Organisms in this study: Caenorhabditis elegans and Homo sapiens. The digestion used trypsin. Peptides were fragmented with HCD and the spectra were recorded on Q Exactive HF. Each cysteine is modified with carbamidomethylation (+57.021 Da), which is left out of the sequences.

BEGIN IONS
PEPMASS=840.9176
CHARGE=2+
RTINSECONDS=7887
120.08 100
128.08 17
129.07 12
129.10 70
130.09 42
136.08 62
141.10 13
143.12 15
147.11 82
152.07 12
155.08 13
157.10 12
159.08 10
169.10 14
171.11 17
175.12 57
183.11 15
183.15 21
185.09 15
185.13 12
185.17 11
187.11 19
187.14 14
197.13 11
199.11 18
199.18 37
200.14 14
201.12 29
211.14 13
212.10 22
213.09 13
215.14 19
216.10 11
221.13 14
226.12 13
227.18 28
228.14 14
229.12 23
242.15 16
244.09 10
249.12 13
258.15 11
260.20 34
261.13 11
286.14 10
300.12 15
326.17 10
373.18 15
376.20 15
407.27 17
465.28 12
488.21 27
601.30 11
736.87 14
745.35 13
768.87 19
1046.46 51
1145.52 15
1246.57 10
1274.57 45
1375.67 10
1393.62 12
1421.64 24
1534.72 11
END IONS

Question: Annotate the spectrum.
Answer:
147.11: y1
260.20: y2
407.27: y3
373.18: b3
488.21: b4
601.30: b5
745.35: b7
1046.46: b9
1145.52: b10
1274.57: b11
1421.64: b12
1534.72: b13
129.10: y1-H2O
130.09: y1-NH3
1246.57: a11
258.15: internal IGS
286.14: internal DIG
120.08: F immonium

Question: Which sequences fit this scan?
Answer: RTDDIGSWDVEFLK, probability 99%